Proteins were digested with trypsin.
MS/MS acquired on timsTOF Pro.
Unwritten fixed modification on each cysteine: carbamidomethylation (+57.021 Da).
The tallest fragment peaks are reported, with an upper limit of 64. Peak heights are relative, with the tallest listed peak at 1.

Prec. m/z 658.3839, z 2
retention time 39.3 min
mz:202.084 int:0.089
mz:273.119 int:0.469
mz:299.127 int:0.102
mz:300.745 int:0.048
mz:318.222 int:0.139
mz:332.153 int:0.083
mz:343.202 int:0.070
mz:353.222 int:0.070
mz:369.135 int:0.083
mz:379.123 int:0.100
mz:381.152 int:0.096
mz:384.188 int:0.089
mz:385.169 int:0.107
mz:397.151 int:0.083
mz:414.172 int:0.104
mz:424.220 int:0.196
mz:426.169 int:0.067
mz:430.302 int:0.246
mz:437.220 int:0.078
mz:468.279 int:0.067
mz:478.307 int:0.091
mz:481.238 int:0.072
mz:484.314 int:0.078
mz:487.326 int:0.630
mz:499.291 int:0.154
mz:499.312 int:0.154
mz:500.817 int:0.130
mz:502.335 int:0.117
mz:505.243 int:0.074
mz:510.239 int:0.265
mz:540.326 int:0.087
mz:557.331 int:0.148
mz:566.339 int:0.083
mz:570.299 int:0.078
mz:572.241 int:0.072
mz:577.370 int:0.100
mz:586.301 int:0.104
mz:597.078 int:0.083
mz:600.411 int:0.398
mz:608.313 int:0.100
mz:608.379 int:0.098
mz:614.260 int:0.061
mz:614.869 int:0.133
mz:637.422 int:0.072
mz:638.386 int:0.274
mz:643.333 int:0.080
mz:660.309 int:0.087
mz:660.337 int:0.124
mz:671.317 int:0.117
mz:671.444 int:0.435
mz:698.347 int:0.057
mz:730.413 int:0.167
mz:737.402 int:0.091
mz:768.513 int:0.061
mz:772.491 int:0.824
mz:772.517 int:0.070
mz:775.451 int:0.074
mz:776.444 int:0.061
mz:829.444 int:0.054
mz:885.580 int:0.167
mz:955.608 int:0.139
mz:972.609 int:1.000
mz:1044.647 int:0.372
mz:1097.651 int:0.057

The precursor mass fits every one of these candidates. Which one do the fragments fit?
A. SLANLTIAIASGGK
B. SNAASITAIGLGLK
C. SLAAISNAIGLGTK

Option: B; peptide: SNAASITAIGLGLK. The number of matched b and y ions is 2 for A, 11 for B and 2 for C.

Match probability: 0.99
Fragment ions: y4 = 430.30, y5 = 487.33, y6 = 600.41, y7 = 671.44, y8 = 772.49, y9 = 885.58, y10 = 972.61, y13++ = 614.87, b2 = 202.08, b3 = 273.12, b9 = 829.44, y12-NH3 = 1097.65, b8-H2O = 698.35